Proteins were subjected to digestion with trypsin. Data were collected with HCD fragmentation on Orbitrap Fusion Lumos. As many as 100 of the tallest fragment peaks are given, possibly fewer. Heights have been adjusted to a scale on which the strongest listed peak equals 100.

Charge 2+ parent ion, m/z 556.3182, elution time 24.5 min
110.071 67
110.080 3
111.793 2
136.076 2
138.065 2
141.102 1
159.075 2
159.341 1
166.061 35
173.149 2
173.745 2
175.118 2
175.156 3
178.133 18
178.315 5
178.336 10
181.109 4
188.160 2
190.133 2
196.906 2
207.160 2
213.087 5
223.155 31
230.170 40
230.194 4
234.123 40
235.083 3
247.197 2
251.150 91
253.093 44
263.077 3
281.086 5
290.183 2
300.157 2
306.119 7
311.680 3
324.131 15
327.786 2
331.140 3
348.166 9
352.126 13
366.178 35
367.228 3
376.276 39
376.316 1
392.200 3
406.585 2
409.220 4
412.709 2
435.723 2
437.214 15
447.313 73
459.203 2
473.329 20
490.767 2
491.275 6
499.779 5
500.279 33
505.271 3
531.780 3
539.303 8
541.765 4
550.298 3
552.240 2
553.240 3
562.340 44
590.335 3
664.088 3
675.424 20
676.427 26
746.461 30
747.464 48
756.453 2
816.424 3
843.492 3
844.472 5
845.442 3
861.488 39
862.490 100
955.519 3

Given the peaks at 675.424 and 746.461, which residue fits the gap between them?
Subtraction gives 71.037, which matches the residue mass of alanine (A) (71.037).

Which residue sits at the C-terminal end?
Lysine, K.

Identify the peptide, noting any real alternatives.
{"LHDALDAK(+229.16)": 0.99}

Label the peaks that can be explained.
imm. H = 110.07; a2 = 223.16; whole tag = 230.17; b2 = 251.15; int. HD = 253.09; int. DAL = 300.16; int. HDA = 324.13; b3-H2O = 348.17; b3 = 366.18; y1 = 376.28; a4 = 409.22; b4 = 437.21; y2 = 447.31; y7-H2O++ = 490.77; y7++ = 499.78; b5 = 550.30; y3 = 562.34; y4 = 675.42; y5 = 746.46; y6 = 861.49